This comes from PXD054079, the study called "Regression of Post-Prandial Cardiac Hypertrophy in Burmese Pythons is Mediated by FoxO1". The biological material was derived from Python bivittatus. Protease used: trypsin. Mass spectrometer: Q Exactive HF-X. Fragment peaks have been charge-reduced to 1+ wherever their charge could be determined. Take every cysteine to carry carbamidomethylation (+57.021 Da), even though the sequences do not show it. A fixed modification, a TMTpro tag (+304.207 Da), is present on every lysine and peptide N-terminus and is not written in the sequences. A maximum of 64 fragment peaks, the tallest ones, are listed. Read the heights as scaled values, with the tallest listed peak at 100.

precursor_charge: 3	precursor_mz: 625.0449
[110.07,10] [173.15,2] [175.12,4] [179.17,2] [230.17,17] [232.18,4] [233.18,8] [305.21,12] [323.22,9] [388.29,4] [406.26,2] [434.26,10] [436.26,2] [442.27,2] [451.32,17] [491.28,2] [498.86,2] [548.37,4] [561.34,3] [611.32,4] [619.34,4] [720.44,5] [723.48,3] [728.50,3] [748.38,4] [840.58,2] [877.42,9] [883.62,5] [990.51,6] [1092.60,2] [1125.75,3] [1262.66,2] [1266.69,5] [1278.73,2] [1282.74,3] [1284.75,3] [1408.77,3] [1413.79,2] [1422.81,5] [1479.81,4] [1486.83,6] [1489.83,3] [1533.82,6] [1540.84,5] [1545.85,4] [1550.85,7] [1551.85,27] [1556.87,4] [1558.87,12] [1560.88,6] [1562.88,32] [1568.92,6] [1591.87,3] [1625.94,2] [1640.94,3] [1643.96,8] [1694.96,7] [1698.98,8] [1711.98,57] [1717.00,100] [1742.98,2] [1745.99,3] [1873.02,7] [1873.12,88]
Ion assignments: y1 +K (451.32) | y2 +K (883.62) | y3²⁺ +I (498.86) | y4 +E (1125.75) | y7²⁺ +GQE (720.44) | b1 +E (434.26) | b2 +G (491.28) | b3 +Q (619.34) | b4 +E (748.38) | b5 +E (877.42) | b6 +I (990.51) | b7 +K (1422.81) | a1 (406.26) | prec (1873.12) | tag ion (305.21)
Best hit: EGQEEIKK
Confidence: probable, 90%
Also possible: none
Molecular formula: C64[13C]21H144N14[15N]6O25 | Cleavages seen: 7 of 7 | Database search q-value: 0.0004 | Source protein: Ankycorbin isoform X1 (RAI14, A0A9F2WDZ8) | Location: 607-614 | Protein's organism: Python bivittatus | Order not fixed by the main ion series: none